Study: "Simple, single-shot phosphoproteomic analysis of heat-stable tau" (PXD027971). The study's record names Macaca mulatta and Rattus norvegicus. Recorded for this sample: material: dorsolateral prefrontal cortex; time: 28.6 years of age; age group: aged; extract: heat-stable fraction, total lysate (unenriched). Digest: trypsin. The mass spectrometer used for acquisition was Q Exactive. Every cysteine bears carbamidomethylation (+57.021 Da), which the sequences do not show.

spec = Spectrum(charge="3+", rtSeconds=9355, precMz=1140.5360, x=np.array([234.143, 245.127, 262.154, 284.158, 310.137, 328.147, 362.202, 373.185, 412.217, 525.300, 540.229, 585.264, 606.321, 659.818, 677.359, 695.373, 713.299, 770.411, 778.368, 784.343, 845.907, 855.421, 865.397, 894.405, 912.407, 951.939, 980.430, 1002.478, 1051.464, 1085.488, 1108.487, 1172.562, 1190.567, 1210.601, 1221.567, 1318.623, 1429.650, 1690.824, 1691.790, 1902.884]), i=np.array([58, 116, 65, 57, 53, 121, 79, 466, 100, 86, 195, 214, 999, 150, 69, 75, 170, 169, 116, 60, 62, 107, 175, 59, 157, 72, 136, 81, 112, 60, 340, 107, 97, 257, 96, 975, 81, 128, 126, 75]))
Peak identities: y2 at 234.143, internal FP at 245.127, internal PVS at 284.158, internal PDP at 310.137, internal PET at 328.147, y3 at 362.202, internal PFQ at 373.185, internal PVSQ at 412.217, internal PVSQL at 525.300, internal PETPD at 540.229, internal PDPFQ at 585.264, y5 at 606.321, y13^2 at 659.818, b7-18 at 695.373, b8 at 770.411, y7 at 778.368, y16^2 at 845.907, y8 at 865.397, y17-18^2 at 894.405, y18^2 at 951.939, y9 at 980.430, y19^2 at 1002.478, y10 at 1051.464, y11 at 1108.487, b12-18 at 1172.562, b12 at 1190.567, y12 at 1221.567, y13 at 1318.623, y14-17 at 1429.650, y16 at 1690.824, y18 at 1902.884
Candidate sequences:
#1 STPVSQLGSADFPETPDPFQPLGADSGDPFQSK | 0.90
PTMs: none | Formula: C151H223N37O54 | Calculated mass: 3418.5841 Da | Bond coverage: 15 of 32 | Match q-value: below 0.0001 | Order not shown by the fragments: S1-G8, S9-F12, P13-E14, P16-D17, P18-Q20, G27-D28, P29-F30, S32-K33